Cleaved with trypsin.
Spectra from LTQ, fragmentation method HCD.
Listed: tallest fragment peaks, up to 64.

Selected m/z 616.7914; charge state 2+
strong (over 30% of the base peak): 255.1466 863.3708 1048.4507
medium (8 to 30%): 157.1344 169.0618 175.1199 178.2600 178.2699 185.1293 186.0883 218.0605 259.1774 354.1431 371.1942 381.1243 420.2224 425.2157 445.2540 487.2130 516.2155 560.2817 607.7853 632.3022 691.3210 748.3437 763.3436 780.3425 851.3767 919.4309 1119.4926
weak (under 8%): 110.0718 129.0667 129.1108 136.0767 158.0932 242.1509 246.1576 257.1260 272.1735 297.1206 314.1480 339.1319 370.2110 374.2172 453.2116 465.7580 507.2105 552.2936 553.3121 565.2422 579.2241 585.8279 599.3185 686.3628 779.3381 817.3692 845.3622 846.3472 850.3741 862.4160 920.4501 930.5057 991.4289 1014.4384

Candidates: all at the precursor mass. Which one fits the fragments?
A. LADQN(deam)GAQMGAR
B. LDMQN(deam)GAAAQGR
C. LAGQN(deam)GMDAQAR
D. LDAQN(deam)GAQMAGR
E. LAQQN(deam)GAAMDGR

The answer is LAGQN(deam)GMDAQAR, option C. Matched b and y ions by option: 5 for A, 2 for B, 14 for C, 2 for D and 4 for E.

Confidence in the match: 99%
Peak identities:
129.0667 int(AG)
157.1344 a2
158.0932 y1-NH3
175.1199 y1
185.1293 b2
186.0883 int(GQ)
242.1509 b3
246.1576 y2
257.1260 int(AGQ)
370.2110 b4
374.2172 y3
445.2540 y4
487.2130 y9-H2O 2+
516.2155 y10-NH3 2+
560.2817 y5
607.7853 precursor-H2O 2+
691.3210 y6
748.3437 y7
845.3622 y8-H2O
846.3472 y8-NH3
863.3708 y8
991.4289 y9
1048.4507 y10
1119.4926 y11